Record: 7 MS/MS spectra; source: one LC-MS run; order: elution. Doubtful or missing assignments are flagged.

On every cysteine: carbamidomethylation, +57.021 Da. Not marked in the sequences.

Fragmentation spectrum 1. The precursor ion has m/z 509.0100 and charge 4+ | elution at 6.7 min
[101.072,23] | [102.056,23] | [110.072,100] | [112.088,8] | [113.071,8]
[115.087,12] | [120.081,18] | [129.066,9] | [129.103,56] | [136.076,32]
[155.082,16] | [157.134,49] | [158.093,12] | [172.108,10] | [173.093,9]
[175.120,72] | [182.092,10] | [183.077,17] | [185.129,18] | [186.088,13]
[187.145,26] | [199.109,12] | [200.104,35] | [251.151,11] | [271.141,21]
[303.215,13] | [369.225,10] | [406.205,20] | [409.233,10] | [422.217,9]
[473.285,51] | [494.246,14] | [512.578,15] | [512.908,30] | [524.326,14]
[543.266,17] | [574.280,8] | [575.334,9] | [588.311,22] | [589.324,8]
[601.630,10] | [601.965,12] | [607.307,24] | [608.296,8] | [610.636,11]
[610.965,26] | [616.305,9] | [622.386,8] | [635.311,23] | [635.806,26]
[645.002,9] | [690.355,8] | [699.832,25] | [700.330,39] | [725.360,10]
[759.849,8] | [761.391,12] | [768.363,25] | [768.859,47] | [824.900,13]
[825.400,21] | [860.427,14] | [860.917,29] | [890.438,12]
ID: LAQALHEMREQHDAQVR with an M+1 precursor [0.90]
Fragment matches: y1 175.120, y4 473.285, y5 588.311, y10++ 635.311, y11++ 699.832, y12++ 768.363, y12+++ 512.578, y13++ 824.900, y14++ 860.427, b2 185.129, y1-NH3 158.093, y12-NH3++ 759.849, a2 157.134, int(AQA) 271.141, Imm-Q 101.072, Imm-E 102.056, Imm-H 110.072, Imm-R-NH3 112.088, y12+++ 13C 512.908, y11++ 13C 700.330, y12++ 13C 768.859, y13++ 13C 825.400

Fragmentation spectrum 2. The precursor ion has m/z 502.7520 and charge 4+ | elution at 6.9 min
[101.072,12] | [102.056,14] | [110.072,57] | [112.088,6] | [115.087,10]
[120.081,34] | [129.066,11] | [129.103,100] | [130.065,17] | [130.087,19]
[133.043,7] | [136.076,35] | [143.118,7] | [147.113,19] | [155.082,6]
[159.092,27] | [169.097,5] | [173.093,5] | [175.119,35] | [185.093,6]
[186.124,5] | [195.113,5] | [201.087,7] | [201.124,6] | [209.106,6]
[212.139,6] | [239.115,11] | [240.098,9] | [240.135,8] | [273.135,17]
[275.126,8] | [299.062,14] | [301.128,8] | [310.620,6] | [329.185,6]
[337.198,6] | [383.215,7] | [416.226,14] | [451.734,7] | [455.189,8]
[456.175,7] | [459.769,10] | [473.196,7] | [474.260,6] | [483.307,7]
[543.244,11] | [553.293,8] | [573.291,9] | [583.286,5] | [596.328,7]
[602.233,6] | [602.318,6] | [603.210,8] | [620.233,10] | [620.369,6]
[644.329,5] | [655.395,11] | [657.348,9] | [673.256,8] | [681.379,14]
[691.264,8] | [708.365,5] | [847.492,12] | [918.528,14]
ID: QQTDM[Oxidation]AVNWAGGLHHAKK [0.90]
Fragment matches: y1 147.113, y4 483.307, y5 620.369, y8 847.492, y9 918.528, y9++ 459.769, b4 473.196, b5 620.233, b6 691.264, y1-H2O 129.103, y1-NH3 130.087, b2-H2O 239.115, b2-NH3 240.098, b4-H2O 455.189, b4-NH3 456.175, b5-H2O 602.233, b5-NH3 603.210, b6-H2O 673.256, a1 101.072, int(HAK) 337.198, int(HHAK) 474.260, Imm-H 110.072, Imm-W 159.092

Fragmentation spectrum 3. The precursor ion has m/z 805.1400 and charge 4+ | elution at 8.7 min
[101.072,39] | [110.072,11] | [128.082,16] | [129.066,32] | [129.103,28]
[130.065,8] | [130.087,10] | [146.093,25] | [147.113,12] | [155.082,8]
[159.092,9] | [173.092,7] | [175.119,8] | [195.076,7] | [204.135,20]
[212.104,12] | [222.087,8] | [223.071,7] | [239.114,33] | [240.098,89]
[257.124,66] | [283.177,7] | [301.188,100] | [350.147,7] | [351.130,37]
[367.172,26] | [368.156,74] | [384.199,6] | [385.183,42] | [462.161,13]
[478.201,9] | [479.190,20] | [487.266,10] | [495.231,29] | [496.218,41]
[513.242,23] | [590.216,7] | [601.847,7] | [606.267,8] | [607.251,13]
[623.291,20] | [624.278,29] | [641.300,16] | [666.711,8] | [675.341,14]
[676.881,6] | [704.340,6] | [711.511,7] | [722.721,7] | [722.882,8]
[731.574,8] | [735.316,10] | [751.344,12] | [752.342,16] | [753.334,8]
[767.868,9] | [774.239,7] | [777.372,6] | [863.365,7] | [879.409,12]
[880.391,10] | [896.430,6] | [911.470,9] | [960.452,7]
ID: QQQQQQQQQQQQQQQQQQHVTSWPGK with an M+1 precursor [0.85]; else anything else [0.15]
Fragment matches: y1 147.113, y2 204.135, y3 301.188, y4 487.266, y6 675.341, y8 911.470, b2 257.124, b3 385.183, b4 513.242, b5 641.300, y1-H2O 129.103, y1-NH3 130.087, y3-H2O 283.177, y13-NH3++ 767.868, b2-H2O 239.114, b2-NH3 240.098, b3-H2O 367.172, b3-NH3 368.156, b4-H2O 495.231, b4-NH3 496.218, b5-H2O 623.291, b5-NH3 624.278, b6-H2O 751.344, b7-H2O 879.409, b7-NH3 880.391, a1 101.072, int(PG) 155.082, Imm-H 110.072, Imm-W 159.092, b6-H2O 13C 752.342

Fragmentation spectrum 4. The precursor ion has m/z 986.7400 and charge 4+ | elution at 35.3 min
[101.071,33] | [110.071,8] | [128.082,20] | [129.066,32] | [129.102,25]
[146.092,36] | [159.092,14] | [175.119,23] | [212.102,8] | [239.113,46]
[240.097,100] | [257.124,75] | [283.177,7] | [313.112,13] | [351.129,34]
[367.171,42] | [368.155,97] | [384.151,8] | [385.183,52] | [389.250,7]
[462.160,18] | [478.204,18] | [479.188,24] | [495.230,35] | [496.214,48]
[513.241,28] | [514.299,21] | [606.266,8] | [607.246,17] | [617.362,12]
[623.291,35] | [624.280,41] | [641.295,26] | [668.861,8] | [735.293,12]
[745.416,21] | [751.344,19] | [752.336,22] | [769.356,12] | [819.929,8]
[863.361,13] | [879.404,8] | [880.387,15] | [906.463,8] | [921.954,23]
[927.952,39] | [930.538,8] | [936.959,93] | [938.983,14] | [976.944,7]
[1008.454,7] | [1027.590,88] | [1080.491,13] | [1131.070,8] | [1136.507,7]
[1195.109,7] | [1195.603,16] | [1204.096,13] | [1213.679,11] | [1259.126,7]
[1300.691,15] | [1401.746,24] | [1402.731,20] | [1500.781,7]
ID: QQQQQQQQQQQQQQQQQQHVTSWPGKQVETLR with an M+1 precursor [0.80]; else anything else [0.20]
Fragment matches: y1 175.119, y3 389.250, y5 617.362, y6 745.416, y8 930.538, y9 1027.590, y9++ 514.299, y10 1213.679, y11 1300.691, y12 1401.746, b2 257.124, b3 385.183, b4 513.241, b5 641.295, b6 769.356, y16-NH3++ 938.983, y19-NH3++ 1131.070, y20-NH3++ 1195.109, y21-NH3++ 1259.126, b2-H2O 239.113, b2-NH3 240.097, b3-H2O 367.171, b3-NH3 368.155, b4-H2O 495.230, b4-NH3 496.214, b5-H2O 623.291, b5-NH3 624.280, b6-H2O 751.344, b6-NH3 752.336, b7-H2O 879.404, b7-NH3 880.387, b8-NH3 1008.454, b9-NH3 1136.507, a1 101.071, int(PGK) 283.177, Imm-H 110.071, Imm-W 159.092, y20-NH3++ 13C 1195.603

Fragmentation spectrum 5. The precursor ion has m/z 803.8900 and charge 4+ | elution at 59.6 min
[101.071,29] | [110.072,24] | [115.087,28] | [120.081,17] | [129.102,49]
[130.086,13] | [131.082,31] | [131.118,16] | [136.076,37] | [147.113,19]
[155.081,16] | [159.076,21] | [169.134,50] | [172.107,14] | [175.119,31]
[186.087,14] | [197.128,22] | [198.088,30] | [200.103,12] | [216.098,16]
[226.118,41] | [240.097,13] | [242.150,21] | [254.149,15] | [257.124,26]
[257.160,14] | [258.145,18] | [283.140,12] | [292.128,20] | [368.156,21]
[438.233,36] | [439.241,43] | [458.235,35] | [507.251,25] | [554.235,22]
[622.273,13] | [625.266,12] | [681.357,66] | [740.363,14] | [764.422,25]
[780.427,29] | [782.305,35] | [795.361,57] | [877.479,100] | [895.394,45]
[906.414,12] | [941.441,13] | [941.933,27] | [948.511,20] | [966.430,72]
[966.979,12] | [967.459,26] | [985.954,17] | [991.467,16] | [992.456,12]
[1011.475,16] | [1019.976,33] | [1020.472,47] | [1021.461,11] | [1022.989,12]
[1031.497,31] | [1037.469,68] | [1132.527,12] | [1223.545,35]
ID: ASGANYSFHKESGRFQDVGPQAPVGSVYQK with an M+1 precursor [0.60]; else ASGANYSFHKESGRFQDVGPQ[Deamidated]APVGSVYQK [0.30]
Fragment matches for the first candidate: y1 147.113, y3 438.233, y6 681.357, y7 780.427, y8 877.479, y8++ 439.241, y9 948.511, b2 159.076, b3 216.098, b17++ 941.933, b18++ 991.467, b19++ 1019.976, b21++ 1132.527, y1-H2O 129.102, y1-NH3 130.086, y2-H2O 257.160, y2-NH3 258.145, b3-H2O 198.088, a2 131.082, int(VGP) 254.149, int(GPQ) 283.140, Imm-Q 101.071, Imm-H 110.072, Imm-F 120.081, Imm-Y 136.076, b19++ 13C 1020.472
Probably mixed in: QGAQWAALCDSSSAR, 2+, precursor 804.36. Ions: y1 175.119, b2 186.087, b3 257.124, y5 507.251, y7 782.305, y8 895.394, y9 966.430, y10 1037.469, y11 1223.545

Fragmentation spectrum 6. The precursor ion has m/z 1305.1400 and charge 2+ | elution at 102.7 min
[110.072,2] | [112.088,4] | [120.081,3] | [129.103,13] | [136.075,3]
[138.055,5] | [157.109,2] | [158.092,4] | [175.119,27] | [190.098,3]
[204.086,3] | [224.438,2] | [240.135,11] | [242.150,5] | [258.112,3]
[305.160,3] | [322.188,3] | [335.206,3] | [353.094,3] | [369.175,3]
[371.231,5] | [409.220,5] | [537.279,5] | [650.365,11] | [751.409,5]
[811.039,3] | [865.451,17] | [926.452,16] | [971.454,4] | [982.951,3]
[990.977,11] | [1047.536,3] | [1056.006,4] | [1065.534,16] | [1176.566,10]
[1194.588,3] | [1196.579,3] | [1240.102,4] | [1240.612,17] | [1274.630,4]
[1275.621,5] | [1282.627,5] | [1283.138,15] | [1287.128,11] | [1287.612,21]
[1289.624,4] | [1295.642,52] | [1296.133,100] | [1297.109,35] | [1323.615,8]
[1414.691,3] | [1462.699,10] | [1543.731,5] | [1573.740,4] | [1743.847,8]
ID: EKLQEEMLQREEAENTLQSFR with an M+1 precursor [0.90]
Fragment matches: y1 175.119, y2 322.188, y3 409.220, y4 537.279, y5 650.365, y6 751.409, y7 865.451, y9 1065.534, y10 1194.588, y11 1323.615, y15++ 926.452, y16++ 990.977, y20++ 1240.102, b3 371.231, b11 1414.691, b12 1543.731, b14 1743.847, y1-H2O 157.109, y1-NH3 158.092, y2-NH3 305.160, y9-H2O 1047.536, y10-H2O 1176.566, y12-NH3 1462.699, b2-H2O 240.135, b16-NH3++ 971.454, parent-H2O++ 1295.642, parent-NH3++ 1296.133, int(LQ) 242.150, Imm-R-NH3 112.088, Imm-F 120.081, y20++ 13C 1240.612

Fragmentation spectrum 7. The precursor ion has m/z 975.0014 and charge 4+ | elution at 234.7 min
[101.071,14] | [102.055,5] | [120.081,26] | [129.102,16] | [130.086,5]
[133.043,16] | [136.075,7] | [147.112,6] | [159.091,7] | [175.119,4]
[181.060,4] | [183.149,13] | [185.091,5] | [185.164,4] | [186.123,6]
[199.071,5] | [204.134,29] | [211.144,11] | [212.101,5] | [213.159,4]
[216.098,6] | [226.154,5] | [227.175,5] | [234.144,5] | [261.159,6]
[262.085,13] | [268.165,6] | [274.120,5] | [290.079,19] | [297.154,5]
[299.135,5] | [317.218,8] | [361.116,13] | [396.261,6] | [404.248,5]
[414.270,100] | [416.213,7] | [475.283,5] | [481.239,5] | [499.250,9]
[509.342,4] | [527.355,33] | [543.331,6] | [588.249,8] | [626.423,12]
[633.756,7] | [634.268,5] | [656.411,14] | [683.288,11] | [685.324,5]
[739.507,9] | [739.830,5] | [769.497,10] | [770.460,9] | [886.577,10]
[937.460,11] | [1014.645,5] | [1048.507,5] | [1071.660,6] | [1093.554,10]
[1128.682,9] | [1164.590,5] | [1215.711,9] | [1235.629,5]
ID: VSQTTWDSGFCAVNPKFVALICEASGGGAFLVLPLGK [0.90]
Fragment matches: y1 147.112, y2 204.134, y3 317.218, y4 414.270, y5 527.355, y6 626.423, y7 739.507, y8 886.577, y10 1014.645, y11 1071.660, y12 1128.682, y13 1215.711, b4 416.213, b19++ 1048.507, y1-H2O 129.102, y1-NH3 130.086, y2-H2O 186.123, y4-H2O 396.261, b3-H2O 297.154, b5-H2O 499.250, b6-H2O 685.324, int(LP-CO) 183.149, int(LV-CO) 185.164, int(LP) 211.144, int(NP) 212.101, int(LV) 213.159, int(SQ) 216.098, int(PK) 226.154, int(LI) 227.175, int(FL) 261.159, int(CE-CO) 262.085, int(PLG) 268.165, int(IC) 274.120, int(CE) 290.079, int(CEA) 361.116, int(PKFVA) 543.331, int(PKFVAL) 656.411, Imm-Q 101.071, Imm-E 102.055, Imm-F 120.081, Imm-C(cam) 133.043, Imm-W 159.091

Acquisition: Species sampled: Homo sapiens. Recorded for this sample: material: peripheral blood mononuclear cells; treatment: inflammatory stimulation plus dexamethasone; extract: nuclear proteins; method: Q Exactive LC-MS/MS. Peptides were produced with trypsin as the protease. Fragmentation was carried out by HCD.